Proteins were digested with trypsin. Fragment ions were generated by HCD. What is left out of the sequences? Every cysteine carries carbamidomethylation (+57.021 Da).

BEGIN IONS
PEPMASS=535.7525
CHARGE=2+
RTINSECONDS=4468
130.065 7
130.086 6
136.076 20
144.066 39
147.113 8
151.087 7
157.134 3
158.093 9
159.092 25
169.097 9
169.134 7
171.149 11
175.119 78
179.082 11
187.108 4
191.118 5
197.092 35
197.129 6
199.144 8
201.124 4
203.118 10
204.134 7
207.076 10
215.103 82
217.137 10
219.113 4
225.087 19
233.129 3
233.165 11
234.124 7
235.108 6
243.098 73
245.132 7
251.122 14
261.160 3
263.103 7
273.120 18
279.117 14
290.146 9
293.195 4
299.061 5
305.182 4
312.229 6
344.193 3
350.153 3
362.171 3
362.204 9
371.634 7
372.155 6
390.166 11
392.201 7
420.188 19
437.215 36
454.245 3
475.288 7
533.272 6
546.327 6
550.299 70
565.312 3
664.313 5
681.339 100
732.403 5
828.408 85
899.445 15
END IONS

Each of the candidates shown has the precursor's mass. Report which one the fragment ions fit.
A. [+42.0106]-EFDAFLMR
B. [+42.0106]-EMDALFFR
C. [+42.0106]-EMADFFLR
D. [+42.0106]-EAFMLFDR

D, peptide [+42.0106]-EAFMLFDR. b and y ion matches: 2 for A, 2 for B, 2 for C and 9 for D.

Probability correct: 99%
Marked peaks: 175.119 is y1 +R | 290.146 is y2 +D | 437.215 is y3 +F | 550.299 is y4 +L | 681.339 is y5 +M | 828.408 is y6 +F | 899.445 is y7 +A | 243.098 is b2 +[+42.0106]-EA | 390.166 is b3 +F | 158.093 is y1-NH3 | 273.120 is y2-NH3 | 420.188 is y3-NH3 | 533.272 is y4-NH3 | 664.313 is y5-NH3 | 225.087 is b2-H2O | 372.155 is b3-H2O | 144.066 is a1 | 215.103 is a2 | 362.171 is a3 | 191.118 is internal-AF-CO | 217.137 is internal-ML-CO | 219.113 is internal-AF | 233.165 is internal-LF-CO | 235.108 is internal-FD-CO | 245.132 is internal-ML | 251.122 is internal-FM-CO | 261.160 is internal-LF | 263.103 is internal-FD | 279.117 is internal-FM | 350.153 is internal-AFM | 392.201 is internal-FML